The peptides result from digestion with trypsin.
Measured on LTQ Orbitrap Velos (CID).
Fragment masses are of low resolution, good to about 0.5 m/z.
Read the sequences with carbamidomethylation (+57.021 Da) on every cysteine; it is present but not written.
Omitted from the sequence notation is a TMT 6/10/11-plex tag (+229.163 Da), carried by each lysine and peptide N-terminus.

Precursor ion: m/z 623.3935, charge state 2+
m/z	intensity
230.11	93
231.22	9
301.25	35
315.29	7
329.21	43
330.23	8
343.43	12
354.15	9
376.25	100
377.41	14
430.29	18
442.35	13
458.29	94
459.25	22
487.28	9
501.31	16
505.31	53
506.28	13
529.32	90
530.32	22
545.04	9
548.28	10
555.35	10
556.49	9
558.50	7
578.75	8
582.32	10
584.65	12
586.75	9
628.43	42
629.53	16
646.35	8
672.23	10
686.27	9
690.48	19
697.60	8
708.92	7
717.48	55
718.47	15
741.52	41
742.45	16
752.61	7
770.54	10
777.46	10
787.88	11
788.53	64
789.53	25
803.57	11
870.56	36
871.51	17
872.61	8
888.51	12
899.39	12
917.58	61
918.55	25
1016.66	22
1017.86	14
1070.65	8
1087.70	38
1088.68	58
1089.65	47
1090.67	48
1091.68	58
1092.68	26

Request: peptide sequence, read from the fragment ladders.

For precursor m/z 623.3935 and charge 2+: neutral mass 1244.772 Da.

The y-ion series, read from the C-terminus, with a start of 19.018 (water plus a proton):
y1 376.25: +357.23 = K(+229.16)
y2 505.31: +129.06 = E
y4 717.48: +212.17 = possibly D + P, or L/I + V (order not shown)
y5 788.53: +71.05 = A
y6 917.58: +129.05 = E
From the last y ion to the intact peptide (MH+): 328.20 = V with the terminal +229.16

b ladder, read from the N-terminal end, beginning with a proton (1.007):
b1 329.21: +328.20 = V with the terminal +229.16
b2 458.29: +129.08 = E
b3 529.32: +71.03 = A
b4 628.43: +99.11 = V
b5 741.52: +113.09 = L/I
b6 870.56: +129.04 = E
Last b ion to whole peptide (MH+, less water): 357.21 = K(+229.16)

The peptide that matches is VEAVLEK, with a calculated mass of 1244.775 Da. These steps cannot tell L from I.

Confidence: very high, 99%
Peak identities: y1 = 376.25, y2 = 505.31, y4 = 717.48, y5 = 788.53, y6 = 917.58, b1 = 329.21, b2 = 458.29, b3 = 529.32, b4 = 628.43, b5 = 741.52, b6 = 870.56, y2-H2O = 487.28, y5-H2O = 770.54, a1 = 301.25, a2 = 430.29, a3 = 501.31, y1 isotope = 377.41, b2 isotope = 459.25, y2 isotope = 506.28, b3 isotope = 530.32, b4 isotope = 629.53, y4 isotope = 718.47, b5 isotope = 742.45, y5 isotope = 789.53, b6 isotope = 871.51, y6 isotope = 918.55